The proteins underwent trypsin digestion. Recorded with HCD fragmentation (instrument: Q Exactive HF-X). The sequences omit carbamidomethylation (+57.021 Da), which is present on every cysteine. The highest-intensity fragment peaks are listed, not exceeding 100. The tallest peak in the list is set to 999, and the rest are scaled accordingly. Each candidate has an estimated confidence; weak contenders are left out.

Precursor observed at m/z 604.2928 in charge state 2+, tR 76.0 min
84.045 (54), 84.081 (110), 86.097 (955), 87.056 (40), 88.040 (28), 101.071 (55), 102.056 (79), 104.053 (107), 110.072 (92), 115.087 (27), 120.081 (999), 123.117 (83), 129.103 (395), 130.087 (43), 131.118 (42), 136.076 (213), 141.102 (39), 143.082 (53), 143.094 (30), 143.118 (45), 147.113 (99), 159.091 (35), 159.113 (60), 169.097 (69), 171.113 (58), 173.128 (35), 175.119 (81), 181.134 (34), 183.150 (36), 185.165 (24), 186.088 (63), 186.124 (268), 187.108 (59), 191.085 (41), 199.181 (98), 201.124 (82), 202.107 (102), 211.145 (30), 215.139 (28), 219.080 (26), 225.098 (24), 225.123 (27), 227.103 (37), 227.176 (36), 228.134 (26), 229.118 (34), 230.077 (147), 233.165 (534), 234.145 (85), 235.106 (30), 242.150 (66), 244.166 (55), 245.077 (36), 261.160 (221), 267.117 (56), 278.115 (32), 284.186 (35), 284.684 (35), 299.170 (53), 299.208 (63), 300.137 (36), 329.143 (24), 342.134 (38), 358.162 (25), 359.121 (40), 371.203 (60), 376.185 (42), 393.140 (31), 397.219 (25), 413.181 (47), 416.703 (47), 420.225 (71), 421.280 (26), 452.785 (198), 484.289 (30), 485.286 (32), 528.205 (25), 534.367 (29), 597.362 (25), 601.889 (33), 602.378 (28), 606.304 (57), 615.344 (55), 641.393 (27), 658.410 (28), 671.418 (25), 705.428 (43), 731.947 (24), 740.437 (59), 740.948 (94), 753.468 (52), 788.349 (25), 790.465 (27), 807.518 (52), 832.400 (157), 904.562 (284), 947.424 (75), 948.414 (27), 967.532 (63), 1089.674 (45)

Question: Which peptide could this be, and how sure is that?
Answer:
  FLDPEWWSK, 99%

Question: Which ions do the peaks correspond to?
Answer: imm(F) (120.081); imm(L/I) (86.097); a_2 (233.165); y_1-H2O (129.103); b_2 (261.160); y_6 (832.400); imm(K-NH3) (84.081); y_1 (147.113); y_2 (234.145); int LD-CO (201.124); imm(E) (102.056); y_7 (947.424); y_3 (420.225); y_4 (606.304); imm(E-H2O) (84.045); y_6++ (416.703); int PEW (413.181); y_1-NH3 (130.087); b_3 (376.185); int PE (227.103); imm(W) (159.091); int LD (229.118); imm(D) (88.040); int DPEW (528.205)
Probable second peptide in the scan: VSMYNDEIFIIGKPPILLHSK, charge 4, m/z 604.33; its peaks: b_2 (187.108); y_3 (371.203); y_4 (484.289); y_8 (904.562); y_10 (1089.674)